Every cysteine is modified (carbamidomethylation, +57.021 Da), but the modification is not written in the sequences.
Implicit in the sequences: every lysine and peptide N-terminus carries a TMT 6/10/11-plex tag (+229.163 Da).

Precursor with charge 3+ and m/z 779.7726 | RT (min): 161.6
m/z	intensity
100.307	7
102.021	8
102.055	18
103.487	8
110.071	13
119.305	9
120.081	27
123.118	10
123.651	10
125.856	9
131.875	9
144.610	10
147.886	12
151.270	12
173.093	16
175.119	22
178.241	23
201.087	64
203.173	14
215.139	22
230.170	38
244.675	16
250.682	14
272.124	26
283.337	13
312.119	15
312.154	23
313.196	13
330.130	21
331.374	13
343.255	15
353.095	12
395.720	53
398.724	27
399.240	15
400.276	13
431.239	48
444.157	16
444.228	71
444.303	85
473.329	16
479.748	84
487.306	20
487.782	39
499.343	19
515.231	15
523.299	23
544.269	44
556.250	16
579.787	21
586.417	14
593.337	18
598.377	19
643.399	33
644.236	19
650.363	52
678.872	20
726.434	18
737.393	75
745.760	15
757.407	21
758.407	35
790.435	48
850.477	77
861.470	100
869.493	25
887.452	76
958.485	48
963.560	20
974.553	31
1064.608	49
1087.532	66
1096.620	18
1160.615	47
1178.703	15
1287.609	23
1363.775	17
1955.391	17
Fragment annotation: 175.119 = y1 +R | 593.337 = y5 | 650.363 = y6 +G | 737.393 = y7 +S | 850.477 = y8 +L | 963.560 = y9 +L | 1064.608 = y10 +T | 499.343 = b3 +VGL | 643.399 = b5 +SG | 790.435 = b6 +M[Oxidation] | 861.470 = b7 +A | 974.553 = b8 +I | 1160.615 = b10 +AD | 726.434 = b6-64 | 1096.620 = b10-64 | 120.081 = Imm-F | 230.170 = whole tag
Best hit: VGLSGM[Oxidation]AIADITLLSGFSALR
Chance of being right: 99%
Competing matches: none
Mods: oxidation on M6 | Chemical formula: C101[13C]4H178N25[15N]O31S | Calculated mass: 2336.2977 Da | Error: -0.7 ppm | Share of listed intensity explained: 32% | Bond coverage: 13 of 20 | Stretches of unproven order: V1-L3, S4-G5, A9-D10, F17-L20

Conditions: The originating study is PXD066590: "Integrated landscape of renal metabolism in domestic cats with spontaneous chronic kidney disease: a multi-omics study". The analysed material came from Felis catus. Sample conditions: material: kidney medulla. For digestion, trypsin was used. Data were collected on Orbitrap Fusion Lumos.